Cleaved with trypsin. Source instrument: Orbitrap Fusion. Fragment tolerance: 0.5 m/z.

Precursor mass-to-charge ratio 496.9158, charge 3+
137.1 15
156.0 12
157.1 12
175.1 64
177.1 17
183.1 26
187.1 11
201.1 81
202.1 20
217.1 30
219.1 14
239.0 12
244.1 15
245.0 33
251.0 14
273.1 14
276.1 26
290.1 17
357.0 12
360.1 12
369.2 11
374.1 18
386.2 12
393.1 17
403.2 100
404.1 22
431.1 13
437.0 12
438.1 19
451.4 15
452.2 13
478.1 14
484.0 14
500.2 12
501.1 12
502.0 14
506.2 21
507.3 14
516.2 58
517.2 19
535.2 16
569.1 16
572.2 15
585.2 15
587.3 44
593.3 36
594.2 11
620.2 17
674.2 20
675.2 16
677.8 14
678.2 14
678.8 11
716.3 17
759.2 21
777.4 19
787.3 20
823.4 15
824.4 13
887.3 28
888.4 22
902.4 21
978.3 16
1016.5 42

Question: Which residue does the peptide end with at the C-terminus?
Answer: The residue is arginine (R).

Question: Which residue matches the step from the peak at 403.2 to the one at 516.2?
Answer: Peak-to-peak difference 113.0; matches leucine or isoleucine (L/I), residue mass 113.1.

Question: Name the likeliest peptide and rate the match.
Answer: DLPFEGAGDALLDR
How sure: almost certain, 99%
Runners-up: n/a

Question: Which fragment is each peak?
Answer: y1 at 175.1; y2 at 290.1; y3 at 403.2; y4 at 516.2; y5 at 587.3; y7 at 759.2; y9 at 887.3; y10 at 1016.5; b8 at 787.3; b9 at 902.4; y2-NH3 at 273.1; y3-NH3 at 386.2; a2 at 201.1; y3 M+1 at 404.1; y4 M+1 at 517.2

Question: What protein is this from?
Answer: ornithine cyclodeaminase (Tery_4659, Q10VU6), residues 114 to 127.